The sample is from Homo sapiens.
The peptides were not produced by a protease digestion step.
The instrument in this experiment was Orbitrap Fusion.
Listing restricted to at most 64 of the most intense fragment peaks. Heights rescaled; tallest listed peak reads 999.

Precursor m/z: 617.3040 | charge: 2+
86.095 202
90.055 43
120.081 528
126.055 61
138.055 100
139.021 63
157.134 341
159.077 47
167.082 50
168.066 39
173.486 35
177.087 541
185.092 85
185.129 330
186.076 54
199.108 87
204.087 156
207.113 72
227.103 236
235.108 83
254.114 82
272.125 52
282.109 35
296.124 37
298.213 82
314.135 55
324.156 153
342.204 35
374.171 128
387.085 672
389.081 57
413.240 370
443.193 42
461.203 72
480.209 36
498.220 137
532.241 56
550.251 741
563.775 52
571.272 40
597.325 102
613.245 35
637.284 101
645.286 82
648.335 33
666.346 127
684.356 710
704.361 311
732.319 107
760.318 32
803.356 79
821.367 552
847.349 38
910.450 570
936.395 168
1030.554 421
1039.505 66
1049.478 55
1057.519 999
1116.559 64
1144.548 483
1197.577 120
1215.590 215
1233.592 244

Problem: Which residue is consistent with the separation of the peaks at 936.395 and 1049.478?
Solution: They sit 113.083 apart, and that matches leucine or isoleucine (L/I) (residue mass 113.084).

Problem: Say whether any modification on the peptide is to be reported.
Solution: Modifications to report: none.

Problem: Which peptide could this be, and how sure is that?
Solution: ALLDPSSPEFSA (near certain, 99%)

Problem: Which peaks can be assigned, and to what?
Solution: b(10) (1057.519) | y(5) (550.251) | b(7) (684.356) | b(9) (910.450) | y(8) (821.367) | y(2) (177.087) | F immonium (120.081) | b(11) (1144.548) | b(4) (413.240) | a(2) (157.134) | b(2) (185.129) | precursor (1233.592) | int. PE (227.103) | L/I immonium (86.095) | y(9) (936.395) | y(3) (324.156) | int. PSSPE (498.220) | int. PEF (374.171) | b(7)-H2O (666.346) | b(6) (597.325) | y(6) (637.284) | int. PE-CO (199.108) | int. PS (185.092) | int. FS (235.108) | b(3) (298.213) | int. PSS-H2O (254.114) | int. PSSPEF (645.286) | y(8)-H2O (803.356) | int. FS-CO (207.113) | int. SPEF (461.203) | b(10)-H2O (1039.505) | a(11) (1116.559) | y(5)-H2O (532.241) | y(10) (1049.478) | int. SPE (314.135) | int. PSS (272.125) | int. PS-H2O (167.082) | y(2)-H2O (159.077) | y(1) (90.055) | int. SPE-H2O (296.124) | int. LLD (342.204)